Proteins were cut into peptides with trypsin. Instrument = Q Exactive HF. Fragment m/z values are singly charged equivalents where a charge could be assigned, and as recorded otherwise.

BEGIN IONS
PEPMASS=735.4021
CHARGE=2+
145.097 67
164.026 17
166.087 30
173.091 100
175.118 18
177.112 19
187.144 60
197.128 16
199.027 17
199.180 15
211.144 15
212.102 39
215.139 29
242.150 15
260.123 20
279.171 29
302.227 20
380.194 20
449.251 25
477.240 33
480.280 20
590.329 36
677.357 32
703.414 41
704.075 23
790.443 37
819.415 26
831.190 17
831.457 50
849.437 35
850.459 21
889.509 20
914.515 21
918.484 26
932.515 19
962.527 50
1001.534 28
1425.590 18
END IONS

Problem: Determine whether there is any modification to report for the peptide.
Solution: No.

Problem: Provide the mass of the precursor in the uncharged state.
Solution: 1468.790 Da, found by subtracting 1.00728 from the m/z and multiplying the difference by 2.

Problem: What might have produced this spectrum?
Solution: TASPLEHILQTLF
Confidence in the match: 99%
Runners-up: nothing close

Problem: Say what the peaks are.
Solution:
- a2, 145.097
- y1, 166.087
- b2, 173.091
- b3, 260.123
- y2, 279.171
- int LEH, 380.194
- int PLEHI, 590.329
- int PLEHIL, 703.414
- b8, 849.437
- b9, 962.527

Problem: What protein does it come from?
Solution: Death-inducer obliterator 1 (DIDO1, Q9BTC0), residues 1310 to 1322.